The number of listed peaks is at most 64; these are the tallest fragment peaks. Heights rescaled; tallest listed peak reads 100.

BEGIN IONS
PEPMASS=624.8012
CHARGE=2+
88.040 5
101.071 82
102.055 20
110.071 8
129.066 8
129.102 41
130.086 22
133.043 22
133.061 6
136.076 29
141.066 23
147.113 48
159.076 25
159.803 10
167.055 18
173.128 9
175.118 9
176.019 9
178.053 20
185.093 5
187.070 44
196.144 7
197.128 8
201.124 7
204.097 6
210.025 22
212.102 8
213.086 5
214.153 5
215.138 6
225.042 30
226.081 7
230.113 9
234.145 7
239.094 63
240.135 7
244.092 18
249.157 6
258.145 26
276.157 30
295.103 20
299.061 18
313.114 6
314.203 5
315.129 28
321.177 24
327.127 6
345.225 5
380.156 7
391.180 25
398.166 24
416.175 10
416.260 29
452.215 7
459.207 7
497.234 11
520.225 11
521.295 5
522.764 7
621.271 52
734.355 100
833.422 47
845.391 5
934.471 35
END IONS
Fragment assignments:
734.355: y6
101.071: imm Q
621.271: y5
147.113: y1
833.422: y7
187.070: b2
129.102: y1-H2O
934.471: y8
276.157: y2
315.129: b3
258.145: y2-H2O
159.076: a2
391.180: y3
398.166: b4-H2O
130.086: y1-NH3
102.055: imm E
244.092: internal-DQ
520.225: y4
497.234: b5-H2O
416.175: b4
173.128: internal-TV-CO
230.113: internal-QT
212.102: internal-QT-H2O
197.128: internal-LT-H2O
522.764: y9-H2O^2
459.207: internal-LTED
201.124: internal-TV
215.138: internal-LT
88.040: imm D
Candidate sequences:
1. ADQTVLTEDEK (almost certain)
Molecular formula: C51H85N13O23
Calculated mass: 1247.5881 Da
Precursor mass error: -0.2 ppm
Intensity explained: 62%
Bond coverage: 9 of 10
Source protein: Secretogranin-1 (CHGB, P05060)
Protein positions: 643-653
Taxon: Homo sapiens

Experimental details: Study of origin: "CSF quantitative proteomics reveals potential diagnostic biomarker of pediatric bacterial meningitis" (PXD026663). The sample comes from Homo sapiens. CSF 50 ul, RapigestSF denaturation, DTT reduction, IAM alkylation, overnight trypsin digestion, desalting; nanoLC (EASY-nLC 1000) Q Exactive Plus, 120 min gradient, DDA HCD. The proteins underwent trypsin digestion. Where isotope peaks gave a fragment's charge, it was converted to its singly charged m/z.